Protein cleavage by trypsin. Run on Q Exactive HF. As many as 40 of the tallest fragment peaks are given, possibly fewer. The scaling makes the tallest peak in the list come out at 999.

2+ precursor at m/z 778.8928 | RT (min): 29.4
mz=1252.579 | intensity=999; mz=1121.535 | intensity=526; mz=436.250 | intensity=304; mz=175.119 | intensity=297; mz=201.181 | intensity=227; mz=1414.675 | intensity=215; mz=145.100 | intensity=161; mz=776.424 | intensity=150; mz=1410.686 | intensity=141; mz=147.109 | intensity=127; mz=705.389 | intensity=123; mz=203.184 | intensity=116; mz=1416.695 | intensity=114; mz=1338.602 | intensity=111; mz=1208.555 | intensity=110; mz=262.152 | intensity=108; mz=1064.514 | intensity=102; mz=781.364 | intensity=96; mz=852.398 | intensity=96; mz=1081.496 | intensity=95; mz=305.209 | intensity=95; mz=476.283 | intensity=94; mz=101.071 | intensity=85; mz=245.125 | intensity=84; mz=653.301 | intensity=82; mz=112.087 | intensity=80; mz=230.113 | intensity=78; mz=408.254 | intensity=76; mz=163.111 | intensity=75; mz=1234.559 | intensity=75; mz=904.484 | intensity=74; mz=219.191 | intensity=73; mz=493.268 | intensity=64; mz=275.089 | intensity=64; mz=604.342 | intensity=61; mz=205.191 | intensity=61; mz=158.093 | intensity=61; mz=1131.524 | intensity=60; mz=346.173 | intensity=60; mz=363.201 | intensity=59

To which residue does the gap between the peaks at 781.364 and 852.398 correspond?
That is a gap of 71.034, so it matches alanine (A) (residue mass 71.037).

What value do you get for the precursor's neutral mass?
Evaluating 2 × (m/z − 1.00728) gives 1555.771 Da.

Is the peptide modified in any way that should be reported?
Yes, it is modified: an iTRAQ 8-plex tag on the N-terminus and carbamidomethylation on C3.

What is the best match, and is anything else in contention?
- (+304.21)-MGC(+57.02)QATQLTSR (confidence 99%)

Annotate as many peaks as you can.
y1 175.119
y2 262.152
y3 363.201
y4 476.283
y5 604.342
y6 705.389
y7 776.424
y8 904.484
y9 1064.514
y10 1121.535
b1 436.250
b2 493.268
b3 653.301
b4 781.364
b5 852.398
b7 1081.496
y1-NH3 158.093
y2-NH3 245.125
y3-NH3 346.173
a1 408.254
int TQ 230.113
immonium Q 101.071
immonium R-NH3 112.087

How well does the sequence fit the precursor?
Compared with the calculated m/z (778.8950), the error amounts to -2.8 ppm.

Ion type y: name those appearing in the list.
y1, y2, y3, y4, y5, y6, y7, y8, y9 and y10.

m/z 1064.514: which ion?
The identity of the m/z 1064.514 peak is y9: the last 9 residues (CQATQLTSR), charge 1+.

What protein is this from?
Nesprin-1 (SYNE1, A0A452EW00), residues 3666 to 3676.